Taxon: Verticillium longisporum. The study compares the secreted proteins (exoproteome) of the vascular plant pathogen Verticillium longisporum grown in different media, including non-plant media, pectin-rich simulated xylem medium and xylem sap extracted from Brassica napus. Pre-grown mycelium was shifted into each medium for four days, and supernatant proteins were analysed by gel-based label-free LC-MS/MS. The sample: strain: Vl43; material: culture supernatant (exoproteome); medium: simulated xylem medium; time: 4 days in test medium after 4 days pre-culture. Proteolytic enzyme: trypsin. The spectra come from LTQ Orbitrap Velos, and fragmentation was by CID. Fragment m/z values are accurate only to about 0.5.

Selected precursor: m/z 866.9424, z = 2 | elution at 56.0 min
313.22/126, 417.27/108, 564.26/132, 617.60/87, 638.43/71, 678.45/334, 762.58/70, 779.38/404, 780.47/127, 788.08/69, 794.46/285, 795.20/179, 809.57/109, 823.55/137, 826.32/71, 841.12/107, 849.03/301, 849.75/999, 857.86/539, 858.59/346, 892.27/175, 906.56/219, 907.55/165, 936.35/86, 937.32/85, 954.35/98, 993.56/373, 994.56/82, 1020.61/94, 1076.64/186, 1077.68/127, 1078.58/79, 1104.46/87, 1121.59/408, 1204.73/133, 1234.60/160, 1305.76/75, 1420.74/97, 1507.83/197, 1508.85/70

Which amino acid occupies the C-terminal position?
It is arginine (R).

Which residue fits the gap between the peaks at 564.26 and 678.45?
Between the peaks lies a gap of 114.19, matching asparagine (N), for which the residue mass is 114.04.

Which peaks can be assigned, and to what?
- 313.22: b(3)+
- 417.27: y(3)+
- 564.26: y(4)+
- 678.45: y(5)+
- 779.38: y(6)+
- 780.47: y(6)+ iso1
- 809.57: y(13)-H2O++
- 823.55: b(7)-H2O+
- 857.86: parent-H2O++
- 993.56: y(8)+
- 994.56: y(8)+ iso1
- 1104.46: y(9)-NH3+
- 1121.59: y(9)+
- 1234.60: y(10)+
- 1420.74: y(11)+
- 1507.83: y(12)+
- 1508.85: y(12)+ iso1

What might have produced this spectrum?
#1 PQSWLQTLTNFQNR | 99%

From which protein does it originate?
Peptide hydrolase (HYQ45_002023, A0A8I3AYG8), residues 116 to 129 (other genes whose proteins hold it: 2).

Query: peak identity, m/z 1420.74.
The signal at m/z 1420.74 is annotated y(11)+: the last 11 residues (WLQTLTNFQNR), charge 1+.